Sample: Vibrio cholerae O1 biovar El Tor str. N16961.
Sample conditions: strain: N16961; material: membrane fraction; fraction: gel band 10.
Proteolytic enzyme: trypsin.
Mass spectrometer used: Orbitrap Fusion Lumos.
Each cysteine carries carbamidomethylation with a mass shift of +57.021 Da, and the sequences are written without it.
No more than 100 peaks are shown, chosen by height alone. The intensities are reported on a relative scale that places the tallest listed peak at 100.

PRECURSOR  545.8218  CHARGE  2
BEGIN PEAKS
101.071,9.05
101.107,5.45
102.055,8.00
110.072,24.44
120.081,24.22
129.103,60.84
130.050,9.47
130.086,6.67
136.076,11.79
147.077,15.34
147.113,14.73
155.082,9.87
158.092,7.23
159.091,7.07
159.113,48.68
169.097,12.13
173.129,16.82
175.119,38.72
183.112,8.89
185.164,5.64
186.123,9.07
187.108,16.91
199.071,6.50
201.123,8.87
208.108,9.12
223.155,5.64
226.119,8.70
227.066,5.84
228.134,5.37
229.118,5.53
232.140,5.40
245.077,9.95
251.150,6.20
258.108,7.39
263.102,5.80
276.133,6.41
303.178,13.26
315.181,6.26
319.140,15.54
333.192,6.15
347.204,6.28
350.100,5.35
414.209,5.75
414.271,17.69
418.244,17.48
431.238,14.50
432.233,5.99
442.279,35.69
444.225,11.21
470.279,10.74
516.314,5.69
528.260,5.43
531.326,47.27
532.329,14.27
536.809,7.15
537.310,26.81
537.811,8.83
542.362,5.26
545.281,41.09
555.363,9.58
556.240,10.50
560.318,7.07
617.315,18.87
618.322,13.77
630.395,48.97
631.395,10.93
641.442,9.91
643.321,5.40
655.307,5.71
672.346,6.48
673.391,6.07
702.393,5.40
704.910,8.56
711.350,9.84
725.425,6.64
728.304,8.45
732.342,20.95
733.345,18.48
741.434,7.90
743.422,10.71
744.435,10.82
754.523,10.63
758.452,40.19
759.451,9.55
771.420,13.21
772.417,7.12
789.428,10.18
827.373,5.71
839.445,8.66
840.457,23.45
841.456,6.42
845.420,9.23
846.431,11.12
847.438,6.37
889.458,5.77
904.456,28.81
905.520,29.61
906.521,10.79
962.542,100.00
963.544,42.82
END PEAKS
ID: KGFQVLATAR
Assignment confidence: 99%
Elemental formula: C49H83N15O13
Precursor error: -0.4 ppm
Matched intensity: 39%
Backbone bonds with an ion: 8 of 9
Protein's organism: Vibrio cholerae
Peak assignments: 175.119 (y1), 347.204 (y3), 418.244 (y4), 531.326 (y5), 630.395 (y6), 758.452 (y7), 905.520 (y8), 962.542 (y9), 186.123 (b2), 333.192 (b3), 560.318 (b5), 744.435 (b7), 158.092 (y1-NH3), 169.097 (b2-NH3), 315.181 (b3-H2O), 444.225 (b4-NH3), 101.107 (a1), 537.310 (p-NH3^2+), 101.071 (imm(Q)), 120.081 (imm(F)), 532.329 (y5 13C), 537.811 (p-NH3^2+ 13C), 631.395 (y6 13C), 759.451 (y7 13C), 906.521 (y8 13C), 963.544 (y9 13C)
Probable second peptide in the scan: SVDSM(+15.99)IPIGR, charge 2, m/z 545.78; its peaks: 187.108 (b2), 232.140 (y2), 442.279 (y4), 555.363 (y5), 702.393 (y6), 789.428 (y7), 904.456 (y8)